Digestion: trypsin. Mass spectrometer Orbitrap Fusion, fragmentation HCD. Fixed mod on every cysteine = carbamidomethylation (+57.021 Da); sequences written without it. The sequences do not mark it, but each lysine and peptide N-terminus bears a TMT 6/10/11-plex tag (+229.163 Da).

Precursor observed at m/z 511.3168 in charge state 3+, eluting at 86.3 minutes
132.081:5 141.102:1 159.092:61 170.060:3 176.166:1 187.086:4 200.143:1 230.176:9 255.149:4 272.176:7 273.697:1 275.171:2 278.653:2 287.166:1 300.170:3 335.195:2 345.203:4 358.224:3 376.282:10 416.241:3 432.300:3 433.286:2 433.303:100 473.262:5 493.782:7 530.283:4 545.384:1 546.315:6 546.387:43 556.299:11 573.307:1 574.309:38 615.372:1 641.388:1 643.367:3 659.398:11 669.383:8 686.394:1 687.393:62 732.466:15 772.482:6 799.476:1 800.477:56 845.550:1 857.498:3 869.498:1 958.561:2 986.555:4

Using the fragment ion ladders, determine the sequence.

The precursor, m/z 511.3168 with charge state 3+, has neutral mass 1530.929 Da.

y series | from C-terminus | start H2O + H+ (19.018):
y1 376.282: +357.264 = K(+229.16)
y2 433.303: +57.021 = G
y3 546.387: +113.084 = L/I
y4 732.466: +186.079 = W
y5 845.550: +113.084 = L/I
From the last y ion to the intact peptide (MH+): 686.39 = residues left unassigned

The b ions, taken from the N-terminus, build up from a proton (1.007):
b1 345.203: +344.196 = D with the terminal +229.16
b2 416.241: +71.038 = A
b3 473.262: +57.021 = G
b4 574.309: +101.047 = T
b5 687.393: +113.084 = L/I
b6 800.477: +113.084 = L/I
b7 986.555: +186.078 = W
The last b ion falls 527.37 short of MH+ minus water, which corresponds to residues left unassigned

The peptide in the match is DAGTLLWLGK, at 1530.918 Da by calculation. Note that the steps do not separate L from I.

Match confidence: very strong, 99%
Ion assignments: imm W 159.092 | y3 2+ 273.697 | b1 345.203 | y4-NH3 2+ 358.224 | y1 376.282 | b2 416.241 | y2 433.303 | b3 473.262 | a4 546.315 | y3 546.387 | b4-H2O 556.299 | b4 574.309 | a5 659.398 | b5-H2O 669.383 | b5 687.393 | y4 732.466 | a6 772.482 | b6 800.477 | y5 845.550 | a7 958.561 | b7 986.555